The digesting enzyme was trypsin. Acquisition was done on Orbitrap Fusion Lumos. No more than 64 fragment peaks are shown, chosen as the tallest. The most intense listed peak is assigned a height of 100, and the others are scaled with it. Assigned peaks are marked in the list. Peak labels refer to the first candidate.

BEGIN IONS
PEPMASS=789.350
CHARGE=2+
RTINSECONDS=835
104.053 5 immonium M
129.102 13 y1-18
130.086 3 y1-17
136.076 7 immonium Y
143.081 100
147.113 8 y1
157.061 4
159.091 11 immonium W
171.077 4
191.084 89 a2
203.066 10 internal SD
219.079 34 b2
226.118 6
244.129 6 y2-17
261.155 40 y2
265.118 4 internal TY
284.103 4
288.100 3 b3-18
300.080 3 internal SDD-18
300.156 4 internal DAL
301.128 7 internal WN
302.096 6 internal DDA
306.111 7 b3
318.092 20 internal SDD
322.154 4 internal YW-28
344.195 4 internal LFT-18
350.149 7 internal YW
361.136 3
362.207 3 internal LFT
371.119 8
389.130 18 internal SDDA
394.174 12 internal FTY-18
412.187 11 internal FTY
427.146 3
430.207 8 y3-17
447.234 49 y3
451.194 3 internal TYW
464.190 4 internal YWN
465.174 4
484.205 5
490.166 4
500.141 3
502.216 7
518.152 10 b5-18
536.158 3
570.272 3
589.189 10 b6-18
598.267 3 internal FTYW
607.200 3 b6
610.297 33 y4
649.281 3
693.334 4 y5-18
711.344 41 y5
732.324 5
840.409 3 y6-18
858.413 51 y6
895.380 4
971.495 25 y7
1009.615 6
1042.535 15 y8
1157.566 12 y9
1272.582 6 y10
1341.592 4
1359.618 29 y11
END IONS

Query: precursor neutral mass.
With 1.00728 as the proton mass, (m/z − 1.00728) × 2 = 1576.685 Da.

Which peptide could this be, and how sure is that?
SMSDDALFTYWNK
Confidence: high
Runners-up: -

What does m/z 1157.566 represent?
Peak at m/z 1157.566, assigned y9: the last 9 residues (DALFTYWNK), charge 1+.